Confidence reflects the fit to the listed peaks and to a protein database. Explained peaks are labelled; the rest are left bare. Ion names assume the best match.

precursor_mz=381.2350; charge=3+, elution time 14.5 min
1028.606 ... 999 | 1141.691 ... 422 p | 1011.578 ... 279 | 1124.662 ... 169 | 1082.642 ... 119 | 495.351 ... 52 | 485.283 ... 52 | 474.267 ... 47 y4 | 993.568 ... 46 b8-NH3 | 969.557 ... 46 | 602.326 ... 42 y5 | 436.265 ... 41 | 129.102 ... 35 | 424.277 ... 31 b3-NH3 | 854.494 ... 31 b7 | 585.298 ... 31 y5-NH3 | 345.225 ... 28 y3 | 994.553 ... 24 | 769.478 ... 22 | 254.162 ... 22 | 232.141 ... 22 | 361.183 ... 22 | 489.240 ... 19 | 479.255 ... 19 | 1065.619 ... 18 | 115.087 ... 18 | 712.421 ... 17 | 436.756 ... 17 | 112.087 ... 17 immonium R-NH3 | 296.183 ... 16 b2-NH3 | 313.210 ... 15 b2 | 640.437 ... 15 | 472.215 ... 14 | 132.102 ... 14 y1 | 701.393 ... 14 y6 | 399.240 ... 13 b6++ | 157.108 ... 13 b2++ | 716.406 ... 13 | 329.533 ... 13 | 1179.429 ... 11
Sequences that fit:
- RRKVQEGRL (probable, 90%)
PTMs: none
Molecular formula: C47H88N20O13
Monoisotopic mass: 1140.6840 Da
Explained intensity: 27%
Bond coverage: 7 of 8
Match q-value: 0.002
Source protein: Small ribosomal subunit protein mS38 (AURKAIP1, Q9NWT8)
Residues: 154-162
Taxon: Homo sapiens
Measured neutral mass: 1140.683 Da

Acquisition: Material from Homo sapiens was analysed. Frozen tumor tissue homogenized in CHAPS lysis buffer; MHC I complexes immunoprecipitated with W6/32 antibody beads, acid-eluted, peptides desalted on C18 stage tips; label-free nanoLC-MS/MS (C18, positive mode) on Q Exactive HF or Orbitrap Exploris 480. The sample: material: lung tumor tissue; clinical group: non-small cell lung carcinoma; extract: MHC class I immunoprecipitation (W6/32), eluted peptides. Measurement was carried out with no protease digestion.